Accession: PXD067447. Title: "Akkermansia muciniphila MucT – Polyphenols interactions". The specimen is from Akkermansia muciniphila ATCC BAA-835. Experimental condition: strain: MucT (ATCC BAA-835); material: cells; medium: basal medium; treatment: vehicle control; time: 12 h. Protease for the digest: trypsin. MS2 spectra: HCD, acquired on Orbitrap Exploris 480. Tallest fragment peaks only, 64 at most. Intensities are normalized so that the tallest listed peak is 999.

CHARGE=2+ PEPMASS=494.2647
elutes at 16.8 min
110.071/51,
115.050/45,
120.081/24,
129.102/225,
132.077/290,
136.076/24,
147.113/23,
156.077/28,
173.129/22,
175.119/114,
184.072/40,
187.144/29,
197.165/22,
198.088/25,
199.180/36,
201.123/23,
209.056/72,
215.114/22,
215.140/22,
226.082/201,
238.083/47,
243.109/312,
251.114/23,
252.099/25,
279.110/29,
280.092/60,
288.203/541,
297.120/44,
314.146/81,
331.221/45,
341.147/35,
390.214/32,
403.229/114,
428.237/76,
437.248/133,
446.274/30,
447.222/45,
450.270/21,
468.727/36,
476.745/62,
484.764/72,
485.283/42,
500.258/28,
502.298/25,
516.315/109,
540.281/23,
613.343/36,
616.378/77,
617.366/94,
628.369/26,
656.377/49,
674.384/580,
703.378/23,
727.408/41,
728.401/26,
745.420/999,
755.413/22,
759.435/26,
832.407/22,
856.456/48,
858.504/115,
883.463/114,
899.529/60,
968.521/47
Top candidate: NQAGTLDLR
Certainty: 0.99
Modified residues: none
Calculated monoisotopic mass: 986.5145 Da
Error: +0.3 ppm
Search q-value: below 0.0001
Protein: alpha-L-fucosidase (Amuc_0010, B2UL68)
Position in protein: 322-330
Species: Akkermansia muciniphila
Neutral mass: 986.515 Da
Residues the ladder does not order: N1-Q2
Ions assigned: 175.119 = y1 | 187.144 = int TL-CO | 215.114 = a2 | 215.140 = int TL | 226.082 = b2-NH3 | 243.109 = b2 | 288.203 = y2 | 297.120 = b3-NH3 | 314.146 = b3 | 403.229 = y3 | 428.237 = y8-H2O²⁺ | 516.315 = y4 | 617.366 = y5 | 656.377 = y6-H2O | 674.384 = y6 | 727.408 = y7-H2O | 745.420 = y7 | 856.456 = y8-NH3